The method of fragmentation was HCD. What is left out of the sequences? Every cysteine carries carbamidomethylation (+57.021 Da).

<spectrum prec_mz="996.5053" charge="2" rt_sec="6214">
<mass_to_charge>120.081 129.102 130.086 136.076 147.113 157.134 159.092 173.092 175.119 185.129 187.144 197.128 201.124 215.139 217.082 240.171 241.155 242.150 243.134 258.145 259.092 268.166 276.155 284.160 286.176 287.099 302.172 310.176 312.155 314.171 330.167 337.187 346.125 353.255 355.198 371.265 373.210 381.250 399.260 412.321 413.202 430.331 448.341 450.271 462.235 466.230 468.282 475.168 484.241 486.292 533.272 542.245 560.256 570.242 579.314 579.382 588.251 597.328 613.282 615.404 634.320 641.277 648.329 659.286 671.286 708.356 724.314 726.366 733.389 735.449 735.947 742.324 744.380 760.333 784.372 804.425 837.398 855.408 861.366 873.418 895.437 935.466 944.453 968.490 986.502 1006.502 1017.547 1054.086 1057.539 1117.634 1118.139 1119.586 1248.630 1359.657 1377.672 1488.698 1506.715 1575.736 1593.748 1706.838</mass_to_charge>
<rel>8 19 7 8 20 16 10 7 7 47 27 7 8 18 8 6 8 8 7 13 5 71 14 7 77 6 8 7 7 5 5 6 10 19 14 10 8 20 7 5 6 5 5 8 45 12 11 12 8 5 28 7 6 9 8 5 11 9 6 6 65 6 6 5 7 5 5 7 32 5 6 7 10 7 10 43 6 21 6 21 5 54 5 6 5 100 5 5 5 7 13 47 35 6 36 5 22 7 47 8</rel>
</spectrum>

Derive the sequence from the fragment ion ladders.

The precursor is at m/z 996.5053, its charge is 2+, and its neutral mass is 1990.996 Da.

y series from the C-terminal end, starting value H2O + H+ (19.018):
y1 147.113: +128.095 = K
y2 276.155: +129.042 = E
y3 462.235: +186.080 = W
y4 533.272: +71.037 = A
y5 634.320: +101.048 = T
y6 733.389: +99.069 = V
y7 804.425: +71.036 = A
y8 935.466: +131.041 = M
y9 1006.502: +71.036 = A
y10 1119.586: +113.084 = L/I
y11 1248.630: +129.044 = E
y12 1377.672: +129.042 = E
y13 1506.715: +129.043 = E
y14 1593.748: +87.033 = S
y15 1706.838: +113.090 = L/I
MH+ - last y ion: 285.17 = a gap, perhaps V + W

Start at 1.007 (a proton) and follow the b series from the N-terminus:
b2 185.129: +184.122 = a gap, perhaps A + L/I
b3 286.176: +101.047 = T
b4 399.260: +113.084 = L/I
b5 486.292: +87.032 = S
b7 744.380: +258.088 = tentatively E + E
b8 873.418: +129.038 = E
b9 986.502: +113.084 = L/I
b10 1057.539: +71.037 = A

So far the sequence reads (184.122 Da)TLSEEELAMAVTAWEK, with masses in place of the unread parts. Mass does not tell L from I, so L stands for either.

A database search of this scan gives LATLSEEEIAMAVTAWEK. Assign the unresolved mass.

LA accounts for the 184.122 gap (calc. 184.121).
Its calculated mass is 1990.992 Da, and the precursor gives 1990.996.

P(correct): 99%
Peak annotations: 129.102 -> y1-18 | 130.086 -> y1-17 | 147.113 -> y1 | 157.134 -> a2 | 159.092 -> Imm-W | 173.092 -> internal AT | 185.129 -> b2 | 187.144 -> internal TL-28 | 197.128 -> internal TL-18 | 201.124 -> internal LS | 215.139 -> internal TL | 217.082 -> internal SE | 243.134 -> internal EI | 258.145 -> y2-18 | 259.092 -> internal EE | 268.166 -> b3-18 | 276.155 -> y2 | 284.160 -> internal TLS-18 | 286.176 -> b3 | 302.172 -> internal TLS | 312.155 -> internal LSE-18 | 314.171 -> internal EIA | 330.167 -> internal LSE | 346.125 -> internal SEE | 371.265 -> a4 | 373.210 -> internal ATLS | 381.250 -> b4-18 | 399.260 -> b4 | 462.235 -> y3 | 468.282 -> b5-18 | 475.168 -> internal SEEE | 486.292 -> b5 | 533.272 -> y4 | 597.328 -> b6-18 | 634.320 -> y5 | 726.366 -> b7-18 | 733.389 -> y6 | 744.380 -> b7 | 804.425 -> y7 | 855.408 -> b8-18 | 873.418 -> b8 | 895.437 -> y16-18(2+) | 935.466 -> y8 | 968.490 -> b9-18 | 986.502 -> b9 | 1006.502 -> y9 | 1057.539 -> b10 | 1119.586 -> y10 | 1248.630 -> y11 | 1359.657 -> y12-18 | 1377.672 -> y12 | 1488.698 -> y13-18 | 1506.715 -> y13 | 1575.736 -> y14-18 | 1593.748 -> y14 | 1706.838 -> y15